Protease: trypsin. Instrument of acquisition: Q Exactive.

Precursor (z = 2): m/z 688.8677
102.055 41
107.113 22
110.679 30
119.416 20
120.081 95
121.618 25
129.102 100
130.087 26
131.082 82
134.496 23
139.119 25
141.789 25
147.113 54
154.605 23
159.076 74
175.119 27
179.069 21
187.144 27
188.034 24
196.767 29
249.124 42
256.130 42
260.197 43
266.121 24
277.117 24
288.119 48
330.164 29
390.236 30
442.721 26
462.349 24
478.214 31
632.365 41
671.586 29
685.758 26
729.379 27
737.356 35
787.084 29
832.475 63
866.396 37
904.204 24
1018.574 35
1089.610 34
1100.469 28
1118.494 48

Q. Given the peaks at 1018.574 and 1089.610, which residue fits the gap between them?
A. Observed 71.036, residue mass 71.037, matched to alanine (A).

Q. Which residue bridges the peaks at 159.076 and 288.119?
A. Measured gap 129.043 versus residue mass 129.043: a match to glutamate (E).

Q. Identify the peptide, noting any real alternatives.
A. SAEASVSLLEKDK
Reliability: firm, 99%

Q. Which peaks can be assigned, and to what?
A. 147.11 [y1 +K], 390.24 [y3 +KD], 632.37 [y5 +LE], 832.48 [y7 +SL], 1018.57 [y9 +SV], 1089.61 [y10 +A], 159.08 [b2 +SA], 288.12 [b3 +E], 129.10 [y1-H2O], 130.09 [y1-NH3], 131.08 [a2], 102.06 [E immonium]

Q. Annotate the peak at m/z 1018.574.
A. m/z 1018.574 is due to y9, that is, the last 9 residues (SVSLLEKDK), charge 1+.

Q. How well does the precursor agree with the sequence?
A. Compared with the calculated m/z (688.8670), the error amounts to +1.0 ppm.

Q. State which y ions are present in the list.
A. y1, y3, y5, y7, y9 and y10.

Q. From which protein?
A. Rho-associated protein kinase (rock1, A0A8C4ERE8), residues 481 to 493.